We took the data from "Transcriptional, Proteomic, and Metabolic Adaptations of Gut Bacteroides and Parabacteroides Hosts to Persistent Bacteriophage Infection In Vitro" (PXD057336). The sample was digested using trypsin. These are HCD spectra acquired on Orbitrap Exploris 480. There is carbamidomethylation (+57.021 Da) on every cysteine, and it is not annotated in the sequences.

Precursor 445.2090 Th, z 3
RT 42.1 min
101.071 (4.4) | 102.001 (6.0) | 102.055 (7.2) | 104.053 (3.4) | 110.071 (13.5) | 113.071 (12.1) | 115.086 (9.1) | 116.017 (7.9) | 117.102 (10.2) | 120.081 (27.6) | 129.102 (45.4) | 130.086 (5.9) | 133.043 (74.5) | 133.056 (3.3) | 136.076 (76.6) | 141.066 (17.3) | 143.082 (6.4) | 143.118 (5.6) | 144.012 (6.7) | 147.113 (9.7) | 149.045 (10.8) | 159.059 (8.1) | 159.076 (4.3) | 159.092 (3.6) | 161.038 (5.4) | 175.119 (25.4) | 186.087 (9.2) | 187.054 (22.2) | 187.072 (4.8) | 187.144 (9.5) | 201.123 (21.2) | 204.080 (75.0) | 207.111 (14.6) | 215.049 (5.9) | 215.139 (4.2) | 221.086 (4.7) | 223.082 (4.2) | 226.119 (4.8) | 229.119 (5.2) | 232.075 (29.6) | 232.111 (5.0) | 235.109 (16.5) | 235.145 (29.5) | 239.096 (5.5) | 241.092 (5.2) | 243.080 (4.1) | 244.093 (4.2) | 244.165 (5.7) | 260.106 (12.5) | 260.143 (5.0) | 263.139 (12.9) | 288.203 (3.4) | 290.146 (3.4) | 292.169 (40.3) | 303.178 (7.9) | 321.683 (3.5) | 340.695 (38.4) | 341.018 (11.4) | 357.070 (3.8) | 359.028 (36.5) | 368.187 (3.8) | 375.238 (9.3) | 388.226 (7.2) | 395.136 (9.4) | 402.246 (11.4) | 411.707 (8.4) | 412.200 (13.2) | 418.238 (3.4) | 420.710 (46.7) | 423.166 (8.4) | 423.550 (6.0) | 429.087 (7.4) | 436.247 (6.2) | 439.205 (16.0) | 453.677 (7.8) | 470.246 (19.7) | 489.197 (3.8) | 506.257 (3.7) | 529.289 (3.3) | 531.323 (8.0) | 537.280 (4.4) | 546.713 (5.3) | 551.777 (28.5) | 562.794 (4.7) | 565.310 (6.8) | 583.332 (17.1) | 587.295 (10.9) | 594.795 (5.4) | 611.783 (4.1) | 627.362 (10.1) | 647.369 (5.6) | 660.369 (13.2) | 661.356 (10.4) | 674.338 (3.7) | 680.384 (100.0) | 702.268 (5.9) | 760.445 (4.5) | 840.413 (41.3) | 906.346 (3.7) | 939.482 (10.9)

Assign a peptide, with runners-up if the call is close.
CAYVCPHASIR (confident, 99%)

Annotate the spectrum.
* 175.119 = y1
* 288.203 = y2
* 375.238 = y3
* 583.332 = y5
* 292.169 = y5++
* 680.384 = y6
* 340.695 = y6++
* 840.413 = y7
* 420.710 = y7++
* 939.482 = y8
* 470.246 = y8++
* 551.777 = y9++
* 368.187 = y9+++
* 587.295 = y10++
* 232.075 = b2
* 395.136 = b3
* 411.707 = y7-H2O++
* 412.200 = y7-NH3++
* 133.043 = a1
* 204.080 = a2
* 439.205 = p-H2O+++
* 141.066 = int(AS-H2O)
* 159.076 = int(AS)
* 201.123 = int(SI)
* 207.111 = int(AY-CO)
* 232.111 = int(VC-CO)
* 235.109 = int(AY)
* 235.145 = int(YV-CO)
* 260.106 = int(VC)
* 263.139 = int(YV)
* 110.071 = imm. H
* 136.076 = imm. Y